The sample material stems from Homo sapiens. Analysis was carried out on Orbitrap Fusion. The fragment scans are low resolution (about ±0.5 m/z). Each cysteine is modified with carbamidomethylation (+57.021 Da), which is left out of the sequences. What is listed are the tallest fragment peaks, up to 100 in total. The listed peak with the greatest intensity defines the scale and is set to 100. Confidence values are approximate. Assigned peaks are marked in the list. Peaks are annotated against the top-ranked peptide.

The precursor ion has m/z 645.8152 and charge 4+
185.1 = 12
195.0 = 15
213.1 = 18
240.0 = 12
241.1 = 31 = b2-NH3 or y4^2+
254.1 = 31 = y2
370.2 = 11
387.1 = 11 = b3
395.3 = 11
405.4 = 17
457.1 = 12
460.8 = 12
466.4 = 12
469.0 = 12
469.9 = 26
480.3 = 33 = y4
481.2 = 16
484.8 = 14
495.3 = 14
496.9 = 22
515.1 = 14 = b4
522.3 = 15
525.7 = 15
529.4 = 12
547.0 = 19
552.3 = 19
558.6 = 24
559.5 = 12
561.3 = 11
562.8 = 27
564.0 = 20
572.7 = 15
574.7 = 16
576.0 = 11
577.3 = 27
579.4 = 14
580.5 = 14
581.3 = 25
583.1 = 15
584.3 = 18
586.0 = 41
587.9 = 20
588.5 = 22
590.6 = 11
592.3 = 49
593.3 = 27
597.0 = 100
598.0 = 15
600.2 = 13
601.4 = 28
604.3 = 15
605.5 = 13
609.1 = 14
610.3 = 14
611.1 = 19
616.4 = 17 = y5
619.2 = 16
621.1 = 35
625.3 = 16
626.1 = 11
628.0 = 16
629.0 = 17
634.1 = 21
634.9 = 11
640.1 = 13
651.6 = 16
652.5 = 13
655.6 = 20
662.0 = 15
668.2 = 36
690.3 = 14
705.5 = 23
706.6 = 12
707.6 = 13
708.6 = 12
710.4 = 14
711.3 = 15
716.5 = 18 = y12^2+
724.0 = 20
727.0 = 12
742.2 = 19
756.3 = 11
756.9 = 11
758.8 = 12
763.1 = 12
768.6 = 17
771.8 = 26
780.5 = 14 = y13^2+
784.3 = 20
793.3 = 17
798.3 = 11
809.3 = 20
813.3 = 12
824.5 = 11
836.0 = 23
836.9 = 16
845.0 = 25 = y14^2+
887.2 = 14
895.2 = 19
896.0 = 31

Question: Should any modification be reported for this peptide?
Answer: Yes, it is modified: oxidation on M5, a heavy SILAC label on K12, a heavy SILAC label on K16, a heavy SILAC label on K17 and a heavy SILAC label on K21.

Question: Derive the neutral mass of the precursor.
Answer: Mass (neutral) 2579.232 Da, computed as (m/z − 1.00728) × 4.

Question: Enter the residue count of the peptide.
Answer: Its length is 21 residues.

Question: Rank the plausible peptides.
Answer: QEEQM(+15.99)ETEQQNK(+8.01)DEGK(+8.01)K(+8.01)PEVK(+8.01)
Confidence: high, 99%

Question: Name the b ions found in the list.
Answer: b3 and b4.

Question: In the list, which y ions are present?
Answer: y2, y4, y5, y12, y13 and y14.

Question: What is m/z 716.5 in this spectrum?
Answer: The signal at m/z 716.5 corresponds to y12^2+, namely the last 12 residues (QNKDEGKKPEVK), charge 2+.

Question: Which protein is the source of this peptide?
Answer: PC4 and SFRS1-interacting protein (PSIP1, O75475), residues 318 to 338.